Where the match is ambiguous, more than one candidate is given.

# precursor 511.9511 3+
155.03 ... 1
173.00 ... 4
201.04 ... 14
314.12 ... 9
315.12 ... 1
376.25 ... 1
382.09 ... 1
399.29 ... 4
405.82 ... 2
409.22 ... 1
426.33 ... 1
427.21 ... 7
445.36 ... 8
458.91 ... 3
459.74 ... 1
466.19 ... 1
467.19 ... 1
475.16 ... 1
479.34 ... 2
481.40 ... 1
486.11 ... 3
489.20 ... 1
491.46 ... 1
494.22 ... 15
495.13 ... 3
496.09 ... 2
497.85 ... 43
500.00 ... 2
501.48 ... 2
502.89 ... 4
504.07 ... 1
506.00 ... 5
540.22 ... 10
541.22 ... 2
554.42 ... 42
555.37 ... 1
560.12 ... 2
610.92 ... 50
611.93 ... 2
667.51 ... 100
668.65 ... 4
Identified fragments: 497.85 y9++, 554.42 y10++, 610.92 y11++, 667.51 y12++, 445.36 y12+++, 201.04 b2+, 314.12 b3+, 427.21 b4+, 540.22 b5+, 173.00 a2+, 399.29 a4+, 506.00 p-H2O+++, 541.22 b5+ isotope
Shortlist:
#1 AELLLPEADRPGPR (prob. 0.90)
Mods: none | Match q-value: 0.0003 | From protein: NAC-alpha domain-containing protein 1 (NACAD, O15069) | Neutral mass: 1532.831 Da

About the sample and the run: Species sampled: Homo sapiens. Conditions of this sample: strain: SH-SY5Y; material: cell lysate; extract: streptavidin enrichment of probe-labelled proteins. For digestion, trypsin was used. Recorded with CID fragmentation (instrument: Orbitrap Fusion Lumos). The fragment scans are low resolution (about ±0.5 m/z).